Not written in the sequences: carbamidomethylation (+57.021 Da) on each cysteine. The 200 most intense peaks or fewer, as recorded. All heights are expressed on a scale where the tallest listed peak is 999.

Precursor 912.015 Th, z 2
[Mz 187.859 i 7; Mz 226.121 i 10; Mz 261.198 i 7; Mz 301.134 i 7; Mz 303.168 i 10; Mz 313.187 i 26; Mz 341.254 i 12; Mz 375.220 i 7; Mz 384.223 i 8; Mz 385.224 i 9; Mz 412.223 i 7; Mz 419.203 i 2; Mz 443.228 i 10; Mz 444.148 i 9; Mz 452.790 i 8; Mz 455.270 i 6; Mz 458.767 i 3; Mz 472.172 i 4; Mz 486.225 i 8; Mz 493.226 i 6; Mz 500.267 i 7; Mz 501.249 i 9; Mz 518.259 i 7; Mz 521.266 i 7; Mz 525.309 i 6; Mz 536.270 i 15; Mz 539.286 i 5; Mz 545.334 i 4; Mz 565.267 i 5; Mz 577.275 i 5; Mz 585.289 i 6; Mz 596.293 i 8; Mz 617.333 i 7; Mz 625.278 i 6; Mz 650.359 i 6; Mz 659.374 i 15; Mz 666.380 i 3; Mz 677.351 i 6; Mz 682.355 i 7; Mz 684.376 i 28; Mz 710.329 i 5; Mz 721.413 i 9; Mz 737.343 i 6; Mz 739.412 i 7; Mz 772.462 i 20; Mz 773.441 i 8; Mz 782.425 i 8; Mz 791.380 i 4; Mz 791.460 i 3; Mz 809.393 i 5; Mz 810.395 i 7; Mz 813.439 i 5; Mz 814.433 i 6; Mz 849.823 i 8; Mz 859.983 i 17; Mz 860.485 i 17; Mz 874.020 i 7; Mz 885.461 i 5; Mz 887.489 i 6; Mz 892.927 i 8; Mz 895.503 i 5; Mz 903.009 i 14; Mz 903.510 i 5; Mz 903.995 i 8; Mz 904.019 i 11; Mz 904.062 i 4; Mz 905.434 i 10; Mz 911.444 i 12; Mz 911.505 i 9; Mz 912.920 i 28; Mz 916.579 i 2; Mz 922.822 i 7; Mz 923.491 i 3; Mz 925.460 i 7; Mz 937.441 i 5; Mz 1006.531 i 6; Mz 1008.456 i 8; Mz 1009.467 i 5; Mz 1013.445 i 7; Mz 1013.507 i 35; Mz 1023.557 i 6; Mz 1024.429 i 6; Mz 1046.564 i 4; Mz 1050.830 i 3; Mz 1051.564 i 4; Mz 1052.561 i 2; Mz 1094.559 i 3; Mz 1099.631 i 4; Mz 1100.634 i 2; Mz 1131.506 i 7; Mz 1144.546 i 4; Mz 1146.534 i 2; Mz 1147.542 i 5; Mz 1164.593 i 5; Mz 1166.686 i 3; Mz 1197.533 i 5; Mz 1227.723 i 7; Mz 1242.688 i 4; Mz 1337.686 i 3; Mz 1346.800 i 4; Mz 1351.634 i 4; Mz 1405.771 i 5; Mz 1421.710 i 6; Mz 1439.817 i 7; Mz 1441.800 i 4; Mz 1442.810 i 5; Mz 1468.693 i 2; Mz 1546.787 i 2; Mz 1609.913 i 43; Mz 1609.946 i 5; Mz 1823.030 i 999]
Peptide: NVVAPDKLVDINGLDLK
Confidence: high
Other candidates: n/a
Mods: none
Molecular formula: C81H139N21O26
Intensity explained: 64%
Bonds covered: 11 of 16
Protein match: Molybdopterin dehydrogenase, FAD-binding (Fjoh_4201, A5FC65)
Protein positions: 41-57
Residues the ladder does not order: N1-V2, P5-D6, L8-V9, G13-L14, L16-K17
Assigned peaks:
mz,ion
313.19,b3
375.22,y3
384.22,b4
545.33,y5
596.29,b6
659.37,y6
772.46,y7
782.43,b15^2
887.49,y8
903.01,precursor-H2O^2
903.51,precursor-H2O^2 iso1
1051.56,b10
1052.56,b10 iso1
1099.63,y10
1100.63,y10 iso1
1227.72,y11
1439.82,y13
1546.79,b15-NH3
1609.91,y15
1823.03,precursor

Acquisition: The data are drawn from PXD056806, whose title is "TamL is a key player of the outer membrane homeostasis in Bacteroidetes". Material from Flavobacterium johnsoniae was analysed. Experimental condition: medium: CYE medium. The proteins underwent trypsin digestion. Data were collected on timsTOF Pro.